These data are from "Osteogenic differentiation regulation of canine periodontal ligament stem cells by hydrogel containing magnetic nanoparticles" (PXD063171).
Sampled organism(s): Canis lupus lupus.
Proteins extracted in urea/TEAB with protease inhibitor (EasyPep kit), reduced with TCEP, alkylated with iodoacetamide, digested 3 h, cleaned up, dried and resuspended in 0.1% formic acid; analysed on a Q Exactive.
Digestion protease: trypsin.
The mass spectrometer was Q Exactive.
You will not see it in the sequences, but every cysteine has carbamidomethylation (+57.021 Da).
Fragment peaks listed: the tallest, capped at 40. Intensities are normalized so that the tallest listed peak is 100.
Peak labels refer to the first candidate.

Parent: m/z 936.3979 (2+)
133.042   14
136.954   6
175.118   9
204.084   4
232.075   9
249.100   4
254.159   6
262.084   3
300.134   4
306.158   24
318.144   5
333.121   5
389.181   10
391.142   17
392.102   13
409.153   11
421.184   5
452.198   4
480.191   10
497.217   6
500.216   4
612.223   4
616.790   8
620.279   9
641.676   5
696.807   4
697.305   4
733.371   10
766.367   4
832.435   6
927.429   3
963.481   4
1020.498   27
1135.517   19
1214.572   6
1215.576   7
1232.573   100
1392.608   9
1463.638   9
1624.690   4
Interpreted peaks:
133.042: C(cam) immonium
175.118: y1+
232.075: internal-CA
262.084: internal-TC
306.158: y2+
333.121: internal-TCA
391.142: b3-H2O+
392.102: internal-CAC
409.153: b3+
421.184: y3+
452.198: a4+
480.191: b4+
500.216: internal-PDGMV
616.790: y11++
620.279: y5+
696.807: y12++
697.305: y12++ 13C
733.371: y6+
832.435: y7+
963.481: y8+
1020.498: y9+
1135.517: y10+
1214.572: y11-H2O+
1215.576: y11-H2O+ 13C
1232.573: y11+
1392.608: y12+
1463.638: y13+
Peptide call: FTCACPDGMVLAQDMR (0.99)
PTMs: only the fixed ones | Order not shown by the fragments: F1-C3, A12-Q13